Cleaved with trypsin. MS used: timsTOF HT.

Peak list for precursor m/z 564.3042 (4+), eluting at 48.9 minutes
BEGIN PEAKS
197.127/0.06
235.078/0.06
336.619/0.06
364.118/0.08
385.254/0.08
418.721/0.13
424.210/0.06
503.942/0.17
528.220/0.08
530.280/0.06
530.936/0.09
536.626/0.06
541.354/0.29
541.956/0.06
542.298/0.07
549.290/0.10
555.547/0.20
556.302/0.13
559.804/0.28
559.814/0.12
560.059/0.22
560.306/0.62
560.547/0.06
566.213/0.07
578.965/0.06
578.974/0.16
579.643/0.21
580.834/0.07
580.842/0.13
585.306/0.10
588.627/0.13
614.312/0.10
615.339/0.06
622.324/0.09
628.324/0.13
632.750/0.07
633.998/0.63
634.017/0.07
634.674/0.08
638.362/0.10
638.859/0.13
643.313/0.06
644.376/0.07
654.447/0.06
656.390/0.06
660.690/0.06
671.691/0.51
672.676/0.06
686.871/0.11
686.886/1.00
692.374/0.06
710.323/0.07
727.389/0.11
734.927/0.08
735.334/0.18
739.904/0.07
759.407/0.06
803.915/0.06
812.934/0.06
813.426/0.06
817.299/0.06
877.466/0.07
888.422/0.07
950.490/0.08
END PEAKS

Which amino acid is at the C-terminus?
R (arginine).

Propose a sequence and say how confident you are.
QLIFENHPDTEYLIPIRR
Reliability: 99%

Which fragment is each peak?
503.942 y12+++; 528.220 int. FENH; 541.354 y4; 541.956 y13+++; 559.804 precursor-H2O++++; 560.059 precursor-NH3++++; 580.842 y9++; 614.312 b5-NH3; 633.998 y15+++; 638.362 y10++; 638.859 y10++ 13C; 654.447 y5; 671.691 y16+++; 686.886 y11++; 727.389 b6-H2O; 735.334 b12-H2O++; 803.915 y13-NH3++; 950.490 y15++

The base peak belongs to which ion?
That's y11++ at m/z 686.886, in other words the last 11 residues (PDTEYLIPIRR), charge 2+.